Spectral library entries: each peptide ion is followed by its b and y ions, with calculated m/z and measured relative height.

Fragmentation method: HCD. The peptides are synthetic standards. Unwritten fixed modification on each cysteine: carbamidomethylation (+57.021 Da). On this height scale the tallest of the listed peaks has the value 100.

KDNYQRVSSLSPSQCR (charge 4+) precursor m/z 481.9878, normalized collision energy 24
mz 324.150 | rel 100 | assignment y5^2+
mz 639.826 | rel 92 | assignment b11^2+
mz 596.309 | rel 82 | assignment b10^2+
mz 647.293 | rel 59 | assignment y5
mz 539.767 | rel 35 | assignment b9^2+
mz 550.240 | rel 29 | assignment y4
mz 463.208 | rel 20 | assignment y3
mz 367.666 | rel 12 | assignment y6^2+
mz 426.886 | rel 10 | assignment b11^3+
mz 325.151 | rel 6 | assignment b5^2+
mz 335.150 | rel 6 | assignment y2
mz 488.248 | rel 4 | assignment b13^3+
mz 649.294 | rel 4 | assignment b5
mz 175.119 | rel 2 | assignment y1
mz 496.251 | rel 2 | assignment b8^2+
mz 731.868 | rel 2 | assignment b13^2+

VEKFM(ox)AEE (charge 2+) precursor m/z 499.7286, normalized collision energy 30
mz 148.060 | rel 100 | assignment y1
mz 770.339 | rel 94 | assignment y6
mz 229.118 | rel 71 | assignment b2
mz 899.382 | rel 63 | assignment y7
mz 722.354 | rel 33 | assignment b6
mz 426.202 | rel 27 | assignment b7^2+
mz 851.397 | rel 27 | assignment b7
mz 651.317 | rel 23 | assignment b5
mz 361.681 | rel 17 | assignment b6^2+
mz 277.103 | rel 9 | assignment y2
mz 504.282 | rel 9 | assignment b4
mz 326.162 | rel 8 | assignment b5^2+
mz 642.244 | rel 8 | assignment y5
mz 348.140 | rel 7 | assignment y3
mz 357.213 | rel 6 | assignment b3

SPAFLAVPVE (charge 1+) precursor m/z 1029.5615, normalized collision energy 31
mz 587.319 | rel 100 | assignment b6
mz 516.282 | rel 36 | assignment b5
mz 686.387 | rel 36 | assignment b7
mz 344.182 | rel 27 | assignment y3
mz 403.198 | rel 27 | assignment b4
mz 256.129 | rel 20 | assignment b3
mz 443.250 | rel 12 | assignment y4
mz 185.092 | rel 5 | assignment b2
mz 247.129 | rel 2 | assignment y2

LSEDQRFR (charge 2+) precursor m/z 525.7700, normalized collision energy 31
mz 303.677 | rel 100 | assignment y4^2+
mz 361.191 | rel 19 | assignment y5^2+
mz 175.119 | rel 18 | assignment y1
mz 469.228 | rel 13 | assignment y7^2+
mz 201.123 | rel 8 | assignment b2
mz 322.187 | rel 6 | assignment y2
mz 425.712 | rel 5 | assignment y6^2+
mz 729.353 | rel 5 | assignment b6
mz 876.421 | rel 5 | assignment b7
mz 445.193 | rel 3 | assignment b4
mz 606.347 | rel 3 | assignment y4
mz 937.449 | rel 2 | assignment y7

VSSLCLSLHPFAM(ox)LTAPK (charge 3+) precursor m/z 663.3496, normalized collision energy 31
mz 244.166 | rel 100 | assignment y2
mz 991.528 | rel 76 | assignment y9
mz 801.413 | rel 67 | assignment y14^2+
mz 901.471 | rel 47 | assignment y16^2+
mz 187.108 | rel 45 | assignment b2
mz 944.987 | rel 45 | assignment y17^2+
mz 721.397 | rel 38 | assignment y13^2+
mz 664.855 | rel 26 | assignment y12^2+
mz 147.113 | rel 22 | assignment y1
mz 315.203 | rel 22 | assignment y3
mz 1128.587 | rel 22 | assignment y10
mz 496.268 | rel 19 | assignment y9^2+
mz 857.955 | rel 15 | assignment y15^2+
mz 564.797 | rel 14 | assignment y10^2+
mz 894.475 | rel 11 | assignment y8
mz 416.250 | rel 10 | assignment y4
mz 747.407 | rel 9 | assignment y7
mz 730.357 | rel 8 | assignment b13^2+
mz 1328.703 | rel 8 | assignment y12
mz 621.339 | rel 5 | assignment y11^2+
mz 529.334 | rel 4 | assignment y5
mz 676.370 | rel 4 | assignment y6
mz 1241.671 | rel 4 | assignment y11
mz 387.224 | rel 3 | assignment b4
mz 997.514 | rel 3 | assignment b9
mz 374.207 | rel 2 | assignment y7^2+

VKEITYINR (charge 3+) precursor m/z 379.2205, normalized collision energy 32
mz 402.246 | rel 100 | assignment y3
mz 289.162 | rel 72 | assignment y2
mz 565.309 | rel 53 | assignment y4
mz 175.119 | rel 35 | assignment y1
mz 357.213 | rel 12 | assignment b3
mz 228.171 | rel 9 | assignment b2
mz 666.357 | rel 8 | assignment y5
mz 571.345 | rel 4 | assignment b5
mz 201.627 | rel 3 | assignment y3^2+
mz 470.297 | rel 3 | assignment b4
mz 779.441 | rel 3 | assignment y6
mz 908.484 | rel 3 | assignment y7
mz 283.158 | rel 2 | assignment y4^2+
mz 286.176 | rel 2 | assignment b5^2+
mz 734.408 | rel 2 | assignment b6

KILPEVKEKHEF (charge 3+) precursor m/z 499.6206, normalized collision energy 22
mz 458.748 | rel 100 | assignment y7^2+
mz 684.880 | rel 95 | assignment y11^2+
mz 628.338 | rel 85 | assignment y10^2+
mz 581.366 | rel 47 | assignment b5
mz 571.796 | rel 45 | assignment y9^2+
mz 533.337 | rel 16 | assignment b9^2+
mz 432.188 | rel 13 | assignment y3
mz 689.325 | rel 13 | assignment y5
mz 601.866 | rel 12 | assignment b10^2+
mz 166.086 | rel 10 | assignment y1
mz 666.388 | rel 10 | assignment b11^2+
mz 680.434 | rel 8 | assignment b6
mz 355.270 | rel 6 | assignment b3
mz 409.214 | rel 6 | assignment y6^2+
mz 817.420 | rel 5 | assignment y6
mz 295.129 | rel 4 | assignment y2
mz 242.186 | rel 3 | assignment b2
mz 469.289 | rel 3 | assignment b8^2+
mz 560.283 | rel 3 | assignment y4
mz 1142.584 | rel 2 | assignment y9

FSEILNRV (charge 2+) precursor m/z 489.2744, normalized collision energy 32
mz 501.314 | rel 100 | assignment y4
mz 743.441 | rel 95 | assignment y6
mz 830.473 | rel 91 | assignment y7
mz 614.398 | rel 83 | assignment y5
mz 388.230 | rel 39 | assignment y3
mz 235.108 | rel 28 | assignment b2
mz 364.150 | rel 16 | assignment b3
mz 274.187 | rel 5 | assignment y2
mz 477.234 | rel 3 | assignment b4
mz 118.086 | rel 2 | assignment y1
mz 251.161 | rel 2 | assignment y4^2+
mz 307.703 | rel 2 | assignment y5^2+

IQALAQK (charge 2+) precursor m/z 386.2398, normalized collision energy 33
mz 530.330 | rel 100 | assignment y5
mz 346.208 | rel 77 | assignment y3
mz 147.113 | rel 56 | assignment y1
mz 275.171 | rel 49 | assignment y2
mz 313.187 | rel 45 | assignment b3
mz 242.150 | rel 39 | assignment b2
mz 658.388 | rel 37 | assignment y6
mz 459.293 | rel 34 | assignment y4
mz 230.150 | rel 2 | assignment y4^2+
mz 426.271 | rel 2 | assignment b4
mz 625.367 | rel 2 | assignment b6